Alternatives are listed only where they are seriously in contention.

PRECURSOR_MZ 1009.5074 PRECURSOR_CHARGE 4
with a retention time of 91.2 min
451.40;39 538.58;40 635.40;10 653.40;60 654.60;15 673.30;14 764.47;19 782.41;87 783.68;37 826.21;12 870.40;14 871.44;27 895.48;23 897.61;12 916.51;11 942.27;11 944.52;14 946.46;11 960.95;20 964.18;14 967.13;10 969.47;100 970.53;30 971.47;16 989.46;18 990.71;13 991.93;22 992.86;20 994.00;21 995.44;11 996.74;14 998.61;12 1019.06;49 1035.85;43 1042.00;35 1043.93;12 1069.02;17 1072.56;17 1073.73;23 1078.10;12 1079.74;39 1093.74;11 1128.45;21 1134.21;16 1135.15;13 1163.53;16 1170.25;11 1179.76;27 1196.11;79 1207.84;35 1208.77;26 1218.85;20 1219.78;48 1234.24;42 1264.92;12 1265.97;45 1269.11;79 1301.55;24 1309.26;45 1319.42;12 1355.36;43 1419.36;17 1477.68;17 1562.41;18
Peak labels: 451.40 [y1 +K[+304.2071]]; 653.40 [y3 +DS]; 782.41 [y4 +E]; 895.48 [y5 +L]; 946.46 [y15++]; 990.71 [y26+++]; 870.40 [b5]; 969.47 [b6 +V]; 1043.93 [b17++]; 1269.11 [b22++]; 1319.42 [b23++ +T]; 1419.36 [b25++ +AE]; 635.40 [y3-H2O]; 764.47 [y4-H2O]; 871.44 [b6-H3PO4]; 1170.25 [b21-H3PO4++]; 1093.74 [y19-H2O++ or y29+++]; 654.60 [y3 isotope]; 970.53 [b6 isotope]
Putative IDs:
  [+304.2071]-LS[+79.9663]DGLVPSQGNIEHPTGGPPVVTAEDTSLEDSK[+304.2071]	0.98
Modified residues: a TMTpro tag on the N-terminus, phosphorylation on S2 and a TMTpro tag on K33; Mass error: -0.3 ppm; Matched intensity: 35%; Cleavages seen: 12 of 32; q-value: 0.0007; Protein: Ankyrin-3 (Ank3, G5E8K5); Organism: Mus musculus; Neutral mass: 4034.000 Da; Stretches of unproven order: L1-L5, S8-G17, P19-V22, A24-E25, D26-S28, D31-S32

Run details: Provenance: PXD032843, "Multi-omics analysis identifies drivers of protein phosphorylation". Species: Mus musculus. Sample conditions: strain: Collaborative Cross strains (mixed in multiplex); material: kidney; treatment: fasted 6 hours; extract: Fe-NTA phosphopeptide enrichment; multiplexed samples: male and female mice of 58 Collaborative Cross strains plus pooled reference. Proteins were proteolysed with trypsin. Tandem mass spectra were obtained by CID. The fragment scans are low resolution (about ±0.5 m/z).